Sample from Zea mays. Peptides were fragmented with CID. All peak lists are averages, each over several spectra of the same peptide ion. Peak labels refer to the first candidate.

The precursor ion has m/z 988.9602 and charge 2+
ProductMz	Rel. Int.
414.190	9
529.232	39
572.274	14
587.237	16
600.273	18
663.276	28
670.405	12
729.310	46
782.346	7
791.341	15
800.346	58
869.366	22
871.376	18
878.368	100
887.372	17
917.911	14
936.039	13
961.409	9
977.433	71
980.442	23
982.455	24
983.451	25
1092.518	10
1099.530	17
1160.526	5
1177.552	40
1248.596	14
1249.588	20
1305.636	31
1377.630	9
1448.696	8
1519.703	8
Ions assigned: 663.276: y_6 | 791.341: y_7 | 878.368: y_8 | 977.433: y_9 | 1177.552: y_11 | 1248.596: y_12 | 1377.630: y_13 | 1519.703: y_15 | 917.911: y_17^2 | 529.232: b_5 | 600.273: b_6 | 729.310: b_7 | 800.346: b_8 | 887.372: b_9 | 1099.530: b_11 | 1160.526: y_11-NH3 | 782.346: b_8-H2O | 869.366: b_9-H2O | 982.455: b_10-H2O | 572.274: a_6 | 980.442: precursor-NH3^2 | 983.451: b_10-H2O M+1 | 1249.588: y_12 M+1
Proposed peptide: AAWEAAEASLVSQC(cam)EAGAR [99%]
Modified residues: carbamidomethylation on C14
Elemental formula: C82H129N25O30S
Theoretical neutral mass: 1975.9058 Da
Matched intensity: 83%
Bond coverage: 11 of 18
Residues the ladder does not order: W3-E4, C14-R19